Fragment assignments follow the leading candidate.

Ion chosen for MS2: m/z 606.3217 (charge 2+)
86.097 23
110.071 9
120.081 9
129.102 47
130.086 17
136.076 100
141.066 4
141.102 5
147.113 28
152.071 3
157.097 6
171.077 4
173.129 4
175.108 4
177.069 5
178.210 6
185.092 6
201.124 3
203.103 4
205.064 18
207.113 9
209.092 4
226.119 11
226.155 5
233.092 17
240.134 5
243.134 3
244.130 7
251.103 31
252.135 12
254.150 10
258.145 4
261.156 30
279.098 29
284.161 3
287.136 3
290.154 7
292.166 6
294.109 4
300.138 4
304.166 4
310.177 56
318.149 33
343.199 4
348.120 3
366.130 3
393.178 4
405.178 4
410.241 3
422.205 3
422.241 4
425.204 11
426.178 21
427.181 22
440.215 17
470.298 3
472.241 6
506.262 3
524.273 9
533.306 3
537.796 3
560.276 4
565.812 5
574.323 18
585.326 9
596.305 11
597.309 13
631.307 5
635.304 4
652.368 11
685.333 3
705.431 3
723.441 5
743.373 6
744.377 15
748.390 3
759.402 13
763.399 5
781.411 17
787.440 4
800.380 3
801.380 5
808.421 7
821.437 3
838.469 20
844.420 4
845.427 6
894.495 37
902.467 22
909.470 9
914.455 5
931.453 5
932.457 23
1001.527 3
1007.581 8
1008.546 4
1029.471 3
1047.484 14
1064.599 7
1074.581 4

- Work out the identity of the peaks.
  147.113: y1
310.177: y2
425.204: y3
524.273: y4
652.368: y5
781.411: y6
894.495: y7
1007.581: y8
1064.599: y9
205.064: b2
318.149: b3
560.276: b5
787.440: b7
902.467: b8
129.102: y1-H2O
130.086: y1-NH3
292.166: y2-H2O
506.262: y4-H2O
763.399: y6-H2O
141.066: b2-CH4SO
254.150: b3-CH4SO
300.138: b3-H2O
723.441: b7-CH4SO
838.469: b8-CH4SO
1001.527: b9-CH4SO
177.069: a2
290.154: a3
574.323: parent-CH4SO++
240.134: internal EK-H2O
243.134: internal LE
251.103: internal DY-CO
258.145: internal EK
279.098: internal DY
343.199: internal KVD
470.298: internal LEKV
472.241: internal EKVD
86.097: imm. L/I
136.076: imm. Y

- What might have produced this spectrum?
  M[+15.9949]GLLEKVDYK
Estimated probability: 99%

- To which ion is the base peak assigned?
  The ion imm. Y gives the peak at m/z 136.076; it corresponds to the immonium ion of tyrosine.

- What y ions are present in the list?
  y1, y2, y3, y4, y5, y6, y7, y8 and y9.

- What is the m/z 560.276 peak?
  m/z: 560.276 | Ion: b5 | Description: the first 5 residues (MGLLE), charge 1+